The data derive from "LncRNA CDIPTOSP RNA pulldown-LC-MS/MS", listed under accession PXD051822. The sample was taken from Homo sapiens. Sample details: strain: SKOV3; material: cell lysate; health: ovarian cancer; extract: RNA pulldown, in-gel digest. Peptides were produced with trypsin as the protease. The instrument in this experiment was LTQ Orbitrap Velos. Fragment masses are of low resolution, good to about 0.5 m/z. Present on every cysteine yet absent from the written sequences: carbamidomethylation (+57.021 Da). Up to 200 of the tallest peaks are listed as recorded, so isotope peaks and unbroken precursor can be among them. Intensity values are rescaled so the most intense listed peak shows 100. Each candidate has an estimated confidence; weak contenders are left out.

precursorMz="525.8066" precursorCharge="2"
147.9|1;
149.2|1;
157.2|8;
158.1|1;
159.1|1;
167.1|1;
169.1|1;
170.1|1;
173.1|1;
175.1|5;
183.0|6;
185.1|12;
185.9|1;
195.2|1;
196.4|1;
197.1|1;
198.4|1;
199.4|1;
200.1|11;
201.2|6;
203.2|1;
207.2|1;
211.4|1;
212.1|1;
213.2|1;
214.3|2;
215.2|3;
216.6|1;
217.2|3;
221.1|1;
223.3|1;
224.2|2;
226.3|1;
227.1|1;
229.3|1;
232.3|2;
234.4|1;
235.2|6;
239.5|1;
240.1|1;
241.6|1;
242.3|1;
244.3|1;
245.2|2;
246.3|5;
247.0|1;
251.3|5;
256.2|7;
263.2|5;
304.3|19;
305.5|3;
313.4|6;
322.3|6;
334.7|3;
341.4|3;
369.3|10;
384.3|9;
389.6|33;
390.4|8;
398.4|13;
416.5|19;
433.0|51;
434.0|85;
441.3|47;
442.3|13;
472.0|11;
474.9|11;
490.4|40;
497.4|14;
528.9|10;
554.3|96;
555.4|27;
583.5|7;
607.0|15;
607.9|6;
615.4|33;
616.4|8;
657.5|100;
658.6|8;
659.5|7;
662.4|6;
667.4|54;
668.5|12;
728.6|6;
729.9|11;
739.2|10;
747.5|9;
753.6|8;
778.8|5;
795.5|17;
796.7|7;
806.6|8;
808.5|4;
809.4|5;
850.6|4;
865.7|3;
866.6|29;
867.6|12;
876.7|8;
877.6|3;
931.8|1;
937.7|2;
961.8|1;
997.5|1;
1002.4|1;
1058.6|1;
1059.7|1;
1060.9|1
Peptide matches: {"LAALHIQER": 0.95}
PTMs: none | Formula: C46H79N15O13 | Theoretical neutral mass: 1049.5982 Da | Explained intensity: 22% | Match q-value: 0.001 | From protein: FERM and PDZ domain-containing protein 1 (FRMPD1, Q5SYB0) | Residues: 308-316 | Organism: Homo sapiens | Neutral mass: 1049.599 Da
Matched peaks: 175.1 y1, 185.1 b2, 256.2 b3, 304.3 y2, 369.3 b4, 398.4 y6(2+), 434.0 y7(2+), 747.5 b7, 795.5 y6, 796.7 y6 iso1, 866.6 y7, 867.6 y7 iso1, 876.7 b8, 877.6 b8 iso1